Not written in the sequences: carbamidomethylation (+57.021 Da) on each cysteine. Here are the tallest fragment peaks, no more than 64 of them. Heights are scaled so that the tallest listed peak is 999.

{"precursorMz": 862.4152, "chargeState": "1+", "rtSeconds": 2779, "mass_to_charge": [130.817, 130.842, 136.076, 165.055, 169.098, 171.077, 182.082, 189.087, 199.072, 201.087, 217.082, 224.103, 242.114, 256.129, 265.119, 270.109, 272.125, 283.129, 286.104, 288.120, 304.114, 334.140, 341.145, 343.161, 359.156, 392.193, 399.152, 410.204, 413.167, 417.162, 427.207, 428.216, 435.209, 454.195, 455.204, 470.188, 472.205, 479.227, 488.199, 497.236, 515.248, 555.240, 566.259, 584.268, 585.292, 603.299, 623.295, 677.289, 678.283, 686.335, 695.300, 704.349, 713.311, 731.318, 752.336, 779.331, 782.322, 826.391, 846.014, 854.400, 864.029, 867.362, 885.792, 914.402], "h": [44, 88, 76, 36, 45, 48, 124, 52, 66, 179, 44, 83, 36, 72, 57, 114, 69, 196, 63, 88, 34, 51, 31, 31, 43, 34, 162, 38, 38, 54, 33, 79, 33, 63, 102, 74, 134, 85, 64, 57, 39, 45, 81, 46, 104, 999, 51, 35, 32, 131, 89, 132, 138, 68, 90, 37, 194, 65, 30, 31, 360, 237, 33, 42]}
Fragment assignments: 435.209 [y(4)], 603.299 [y(6) +PA], 704.349 [y(7) +T], 428.216 [b(5)], 515.248 [b(6) +S], 731.318 [b(8) +SE], 585.292 [y(6)-H2O], 686.335 [y(7)-H2O], 410.204 [b(5)-H2O], 497.236 [b(6)-H2O], 584.268 [b(7)-H2O], 713.311 [b(8)-H2O], 256.129 [PAS internal], 286.104 [SSE-H2O internal], 304.114 [SSE internal], 343.161 [PASS internal], 472.205 [PASSE internal]
Rank 1: ASTPASSEL
Match confidence: 99%
Competing matches: n/a
Mods: none
Formula: C35H59N9O16
Monoisotopic mass: 861.4080 Da
Precursor error: -0.1 ppm
Bonds covered: 5 of 8
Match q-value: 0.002
Protein match: Claspin (CLSPN, Q9HAW4)
Protein positions: 953-961

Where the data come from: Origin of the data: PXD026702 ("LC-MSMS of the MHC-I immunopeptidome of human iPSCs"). The sample was taken from Homo sapiens. Sample details: strain: hiPSC22; material: cells; treatment: untreated; extract: MHC class I immunoprecipitation (W6/32). Protease: none. The mass spectrometer was Q Exactive HF.